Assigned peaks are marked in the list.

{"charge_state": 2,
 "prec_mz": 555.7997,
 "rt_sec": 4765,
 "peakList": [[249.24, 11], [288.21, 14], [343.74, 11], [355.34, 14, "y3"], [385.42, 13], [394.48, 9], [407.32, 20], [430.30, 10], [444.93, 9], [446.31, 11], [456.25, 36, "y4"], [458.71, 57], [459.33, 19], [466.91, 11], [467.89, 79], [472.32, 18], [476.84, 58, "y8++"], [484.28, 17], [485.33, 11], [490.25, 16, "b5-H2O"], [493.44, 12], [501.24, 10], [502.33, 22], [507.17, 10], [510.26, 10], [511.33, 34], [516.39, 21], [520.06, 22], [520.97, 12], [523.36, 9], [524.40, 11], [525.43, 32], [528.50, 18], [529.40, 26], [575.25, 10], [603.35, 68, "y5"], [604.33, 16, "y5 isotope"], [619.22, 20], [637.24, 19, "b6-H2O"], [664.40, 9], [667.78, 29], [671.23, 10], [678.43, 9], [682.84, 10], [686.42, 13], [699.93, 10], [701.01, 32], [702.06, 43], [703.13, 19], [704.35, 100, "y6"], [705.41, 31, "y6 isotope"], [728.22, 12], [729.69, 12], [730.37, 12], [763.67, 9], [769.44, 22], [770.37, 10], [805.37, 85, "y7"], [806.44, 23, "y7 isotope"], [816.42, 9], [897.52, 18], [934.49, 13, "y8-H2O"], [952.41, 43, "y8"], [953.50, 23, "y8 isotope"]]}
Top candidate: ASFTTFTVTK[Label:13C(6)15N(2)] (0.99)
Calculated monoisotopic mass: 1109.5848 Da
Precursor mass error: +0.0 ppm
Protein match: Caveolin-1 (CAV1, Q03135)
Location: 87-96
Protein's organism: Homo sapiens
Precursor neutral mass: 1109.585 Da

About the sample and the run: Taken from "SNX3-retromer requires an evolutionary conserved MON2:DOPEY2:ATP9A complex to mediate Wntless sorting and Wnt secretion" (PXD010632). Species of origin: Homo sapiens. Sample conditions: strain: RPE-1; material: cell lysate; extract: GFP nanotrap immunoprecipitation; silac channels: GFP (light), GFP-SNX3 (medium), GFP-SNX12 (heavy). The proteins had been digested by trypsin. Fragment spectra were generated by CID and measured on LTQ Orbitrap Velos. Low-resolution MS/MS; allow 0.5 m/z on fragment masses.